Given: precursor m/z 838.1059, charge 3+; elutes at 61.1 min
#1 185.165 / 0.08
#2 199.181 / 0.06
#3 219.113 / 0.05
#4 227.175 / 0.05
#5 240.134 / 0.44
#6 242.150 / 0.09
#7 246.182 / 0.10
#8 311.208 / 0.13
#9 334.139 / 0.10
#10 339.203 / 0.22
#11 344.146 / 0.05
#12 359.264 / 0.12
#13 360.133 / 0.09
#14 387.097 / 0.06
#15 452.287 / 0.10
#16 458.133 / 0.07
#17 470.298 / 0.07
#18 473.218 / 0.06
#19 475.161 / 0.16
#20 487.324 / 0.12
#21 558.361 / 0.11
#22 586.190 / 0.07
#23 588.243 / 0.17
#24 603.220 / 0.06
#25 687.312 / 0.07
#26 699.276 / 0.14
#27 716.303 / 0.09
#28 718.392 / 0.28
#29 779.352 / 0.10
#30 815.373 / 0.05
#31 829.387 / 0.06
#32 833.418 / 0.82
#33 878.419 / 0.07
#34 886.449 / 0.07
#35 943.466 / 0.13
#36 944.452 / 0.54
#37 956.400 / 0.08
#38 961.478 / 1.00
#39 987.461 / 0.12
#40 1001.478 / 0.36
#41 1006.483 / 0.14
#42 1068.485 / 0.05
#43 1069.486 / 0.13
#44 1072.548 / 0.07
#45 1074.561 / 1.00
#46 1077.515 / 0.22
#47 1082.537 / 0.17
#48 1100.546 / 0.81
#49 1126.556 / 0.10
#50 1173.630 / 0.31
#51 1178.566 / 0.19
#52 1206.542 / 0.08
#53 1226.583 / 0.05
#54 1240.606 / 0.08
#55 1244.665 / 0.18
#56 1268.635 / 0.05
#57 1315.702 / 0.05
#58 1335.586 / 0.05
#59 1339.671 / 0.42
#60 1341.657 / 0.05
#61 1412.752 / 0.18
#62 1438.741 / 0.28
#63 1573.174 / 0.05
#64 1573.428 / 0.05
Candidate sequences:
- LKEGETLDDVPAAVIQDC[Carbamidomethyl]AQLVK (very high)
PTMs: carbamidomethylation on C18 | Formula: C108H182N28O38S | Monoisotopic mass: 2511.2891 Da | Mass error: +2.7 ppm | Bond coverage: 14 of 22 | Source protein: Coiled-coil domain-containing protein 25 (A0A3Q0KDR2) | Protein positions: 53-75 | Species: Schistosoma mansoni | Measured neutral mass: 2511.296 Da | Order not fixed by the main ion series: L1-D8, V22-K23
Peak identities: y8 at 961.48, y9 at 1074.56, y7 at 833.42, b10 at 1100.55, y8-17 at 944.45, PAA internal at 240.13, b13 at 1339.67, b9 at 1001.48, y10 at 1173.63, y6 at 718.39, b14 at 1438.74, VPAA internal at 339.20, b20^2 at 1077.52, y13 at 1412.75, y11 at 1244.67, b10-18 at 1082.54, QDC[Carbamidomethyl]A internal at 475.16, y8-18 at 943.47, y4 at 487.32, y3 at 359.26, y5 at 558.36, y2 at 246.18, PAAVI internal at 452.29, IQ internal at 242.15, C[Carbamidomethyl]AQ internal at 360.13, b8 at 886.45, y4-17 at 470.30, a10 at 1072.55, C[Carbamidomethyl]AQL internal at 473.22, b12 at 1268.64, y12 at 1315.70, LDD internal at 344.15
Likely co-fragmented peptide: FADYTAQVMC[Carbamidomethyl]LAER, 2+, precursor 837.89. Ions: b2 at 219.11, b3 at 334.14, y6 at 779.35, y7 at 878.42, y8 at 1006.48, y10 at 1178.57

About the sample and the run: The sample was sourced from Schistosoma mansoni. Sample conditions: material: esophageal fragment; time: adult, 45 days after mouse infection. Protease: trypsin.